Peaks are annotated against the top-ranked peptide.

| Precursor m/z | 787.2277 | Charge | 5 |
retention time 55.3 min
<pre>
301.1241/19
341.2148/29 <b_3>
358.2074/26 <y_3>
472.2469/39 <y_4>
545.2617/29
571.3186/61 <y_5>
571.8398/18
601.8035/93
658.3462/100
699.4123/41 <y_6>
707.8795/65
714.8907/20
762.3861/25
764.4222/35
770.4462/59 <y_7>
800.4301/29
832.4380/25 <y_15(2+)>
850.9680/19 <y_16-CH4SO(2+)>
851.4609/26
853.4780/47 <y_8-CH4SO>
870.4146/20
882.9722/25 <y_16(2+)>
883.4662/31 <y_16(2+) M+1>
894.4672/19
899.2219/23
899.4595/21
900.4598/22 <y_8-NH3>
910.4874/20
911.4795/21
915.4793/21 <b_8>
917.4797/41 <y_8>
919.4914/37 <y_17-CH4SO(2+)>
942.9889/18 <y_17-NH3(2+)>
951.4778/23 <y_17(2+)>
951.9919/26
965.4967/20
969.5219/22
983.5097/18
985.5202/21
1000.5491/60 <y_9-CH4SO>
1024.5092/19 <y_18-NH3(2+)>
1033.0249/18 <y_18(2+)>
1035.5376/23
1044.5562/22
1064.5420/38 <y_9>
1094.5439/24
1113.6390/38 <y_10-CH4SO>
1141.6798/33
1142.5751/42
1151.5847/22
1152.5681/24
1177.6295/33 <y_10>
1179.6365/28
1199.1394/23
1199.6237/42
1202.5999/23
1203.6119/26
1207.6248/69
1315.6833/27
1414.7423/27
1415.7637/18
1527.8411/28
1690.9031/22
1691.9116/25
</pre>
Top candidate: (cam)-AVLPAVC(cam)FNRPFLIVIYHTSAQSILFM(ox)AKVNNPK, probability 35%; else anything else, probability 65%
Observed mass: 3931.102 Da

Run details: Sample details: genotype: wild type. The peptides result from digestion with trypsin. Fragmentation method: HCD.